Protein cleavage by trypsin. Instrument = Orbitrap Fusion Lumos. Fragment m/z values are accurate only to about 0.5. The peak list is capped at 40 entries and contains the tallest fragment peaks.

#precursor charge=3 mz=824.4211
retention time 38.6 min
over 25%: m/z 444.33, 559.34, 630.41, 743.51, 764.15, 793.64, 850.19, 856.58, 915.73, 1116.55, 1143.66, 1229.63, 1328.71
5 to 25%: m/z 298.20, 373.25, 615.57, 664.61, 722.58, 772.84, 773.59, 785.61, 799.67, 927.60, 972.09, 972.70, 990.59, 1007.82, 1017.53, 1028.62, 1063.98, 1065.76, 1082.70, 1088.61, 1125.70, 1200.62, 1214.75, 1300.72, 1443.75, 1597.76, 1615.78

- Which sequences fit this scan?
  FYEDHPDLVLVDTAIIADAPTR
Assignment confidence: 99%

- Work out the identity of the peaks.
  - 1229.63: b10
- 743.51: y7
- 1116.55: b9
- 630.41: y6
- 856.58: y8
- 444.33: y4
- 559.34: y5
- 1328.71: b11
- 1143.66: y11
- 764.15: b13-18(2+)
- 927.60: y9
- 1017.53: b8
- 1443.75: b12
- 615.57: b10(2+)
- 1615.78: b14
- 1007.82: y19-18(2+)
- 1028.62: y10
- 799.67: b14-18(2+)
- 373.25: y3
- 722.58: b12(2+)
- 1597.76: b14-18
- 1088.61: a9
- 772.84: b13(2+)

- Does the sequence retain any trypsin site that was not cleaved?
  No.

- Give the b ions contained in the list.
  b8, b9, b10, b11, b12, b13 and b14.